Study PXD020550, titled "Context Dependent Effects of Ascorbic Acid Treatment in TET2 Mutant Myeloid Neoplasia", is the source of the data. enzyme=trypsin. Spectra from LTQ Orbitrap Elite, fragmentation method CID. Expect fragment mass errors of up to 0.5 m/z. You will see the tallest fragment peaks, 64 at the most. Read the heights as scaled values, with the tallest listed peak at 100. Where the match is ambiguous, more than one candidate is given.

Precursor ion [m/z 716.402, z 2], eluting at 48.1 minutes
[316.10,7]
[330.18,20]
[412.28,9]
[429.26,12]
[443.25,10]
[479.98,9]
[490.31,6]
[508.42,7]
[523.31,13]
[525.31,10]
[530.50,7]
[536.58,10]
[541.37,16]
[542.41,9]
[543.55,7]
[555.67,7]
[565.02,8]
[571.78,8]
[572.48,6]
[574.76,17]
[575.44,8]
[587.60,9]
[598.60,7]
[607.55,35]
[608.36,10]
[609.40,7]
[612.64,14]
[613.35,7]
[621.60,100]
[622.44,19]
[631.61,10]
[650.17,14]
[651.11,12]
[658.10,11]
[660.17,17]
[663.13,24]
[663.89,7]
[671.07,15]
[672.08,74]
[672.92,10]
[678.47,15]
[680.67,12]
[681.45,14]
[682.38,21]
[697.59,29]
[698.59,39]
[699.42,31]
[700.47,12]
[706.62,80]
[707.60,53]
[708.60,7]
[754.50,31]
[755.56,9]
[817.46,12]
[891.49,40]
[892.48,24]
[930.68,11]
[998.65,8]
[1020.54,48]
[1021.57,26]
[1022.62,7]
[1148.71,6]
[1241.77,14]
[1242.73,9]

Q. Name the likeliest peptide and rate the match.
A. LGLKEGRPFSGVTA - firm

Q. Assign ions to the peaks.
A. y4-NH3+ = 330.18, b4+ = 412.28, b5-H2O+ = 523.31, b5+ = 541.37, y11++ = 574.76, b12++ = 621.60, y12++ = 631.61, y13++ = 660.17, b13++ = 672.08, y7+ = 678.47, b7+ = 754.50, b7+ 13C = 755.56, y8-NH3+ = 817.46, y9+ = 891.49, y9+ 13C = 892.48, b9+ = 998.65, y10+ = 1020.54, y10+ 13C = 1021.57, y11+ = 1148.71, b12+ = 1241.77, b12+ 13C = 1242.73